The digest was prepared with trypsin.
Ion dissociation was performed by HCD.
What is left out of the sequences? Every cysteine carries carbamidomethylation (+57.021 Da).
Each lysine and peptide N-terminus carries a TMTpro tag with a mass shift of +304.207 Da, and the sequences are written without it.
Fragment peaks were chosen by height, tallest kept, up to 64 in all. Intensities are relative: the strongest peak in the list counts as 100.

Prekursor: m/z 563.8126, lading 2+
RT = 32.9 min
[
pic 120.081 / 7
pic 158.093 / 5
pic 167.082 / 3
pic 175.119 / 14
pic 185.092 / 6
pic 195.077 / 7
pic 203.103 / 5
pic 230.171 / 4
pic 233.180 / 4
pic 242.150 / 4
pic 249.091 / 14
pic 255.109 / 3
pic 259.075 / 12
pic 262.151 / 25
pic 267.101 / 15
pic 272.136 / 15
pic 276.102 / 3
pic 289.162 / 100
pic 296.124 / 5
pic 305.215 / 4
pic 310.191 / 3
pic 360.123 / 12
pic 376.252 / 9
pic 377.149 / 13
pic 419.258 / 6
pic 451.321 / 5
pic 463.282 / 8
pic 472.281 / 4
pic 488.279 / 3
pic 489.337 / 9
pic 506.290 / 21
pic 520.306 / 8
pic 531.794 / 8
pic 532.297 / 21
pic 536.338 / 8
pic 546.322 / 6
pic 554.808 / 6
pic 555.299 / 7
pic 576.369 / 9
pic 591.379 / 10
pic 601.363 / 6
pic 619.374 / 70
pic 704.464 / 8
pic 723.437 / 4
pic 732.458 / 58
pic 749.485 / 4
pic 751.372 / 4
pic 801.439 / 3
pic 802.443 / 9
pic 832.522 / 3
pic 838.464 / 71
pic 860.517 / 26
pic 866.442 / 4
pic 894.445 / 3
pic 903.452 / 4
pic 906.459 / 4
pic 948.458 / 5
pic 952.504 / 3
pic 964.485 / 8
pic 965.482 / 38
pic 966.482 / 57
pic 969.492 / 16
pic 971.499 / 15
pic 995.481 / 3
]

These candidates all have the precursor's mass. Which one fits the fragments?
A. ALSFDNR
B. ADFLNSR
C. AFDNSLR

A, peptide ALSFDNR.

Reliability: almost certain, 99%
Fragment matches: 289.16 is y2; 838.46 is b5; 272.14 is y2-NH3; 175.12 is y1; 376.25 is b1; 576.37 is b3; 489.34 is b2; 120.08 is imm(F); 555.30 is p-NH3 2+; 554.81 is p-H2O 2+; 158.09 is y1-NH3; 751.37 is y6; 723.44 is b4; 305.22 is whole tag; 952.50 is b6